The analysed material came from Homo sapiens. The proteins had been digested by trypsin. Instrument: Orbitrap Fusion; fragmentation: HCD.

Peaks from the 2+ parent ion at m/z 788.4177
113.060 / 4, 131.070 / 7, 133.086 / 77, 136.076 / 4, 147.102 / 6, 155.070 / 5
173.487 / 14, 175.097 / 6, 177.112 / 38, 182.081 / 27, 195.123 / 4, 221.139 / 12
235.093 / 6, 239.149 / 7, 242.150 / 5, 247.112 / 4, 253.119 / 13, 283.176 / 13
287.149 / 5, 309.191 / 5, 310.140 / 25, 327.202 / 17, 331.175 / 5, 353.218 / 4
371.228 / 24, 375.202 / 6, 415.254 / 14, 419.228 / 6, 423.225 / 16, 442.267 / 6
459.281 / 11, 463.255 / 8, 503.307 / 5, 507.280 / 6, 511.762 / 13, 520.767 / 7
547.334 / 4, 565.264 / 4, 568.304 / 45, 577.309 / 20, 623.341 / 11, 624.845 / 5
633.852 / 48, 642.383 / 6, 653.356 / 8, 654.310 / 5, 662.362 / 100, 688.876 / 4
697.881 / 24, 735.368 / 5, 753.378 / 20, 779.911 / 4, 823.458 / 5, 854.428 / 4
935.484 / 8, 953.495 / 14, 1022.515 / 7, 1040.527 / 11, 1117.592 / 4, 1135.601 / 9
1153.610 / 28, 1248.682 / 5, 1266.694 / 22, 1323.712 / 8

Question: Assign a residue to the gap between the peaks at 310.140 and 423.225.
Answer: The gap equals 113.085 and corresponds to leucine or isoleucine (L/I), which has a residue mass of 113.084.

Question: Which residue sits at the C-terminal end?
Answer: Y = tyrosine.

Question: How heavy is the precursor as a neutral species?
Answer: With 1.00728 as the proton mass, (m/z − 1.00728) × 2 = 1574.821 Da.

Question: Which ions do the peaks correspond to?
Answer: immonium Y at 136.076; y1 at 182.081; internal GLA at 242.150; y2 at 253.119; y3 at 310.140; internal AVTV at 371.228; y4 at 423.225; b6-18 at 565.264; y6 at 623.341; b7 at 654.310; b8-18 at 735.368; b8 at 753.378; parent-17^2 at 779.911; y8 at 823.458; b9 at 854.428; b10-18 at 935.484; b10 at 953.495; b11-18 at 1022.515; b11 at 1040.527; b12-18 at 1135.601; b12 at 1153.610; b13-18 at 1248.682; b13 at 1266.694; b14 at 1323.712

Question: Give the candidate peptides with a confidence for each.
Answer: EPGEGLAVTVSLIGAY (95%)

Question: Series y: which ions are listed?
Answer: y1, y2, y3, y4, y6 and y8.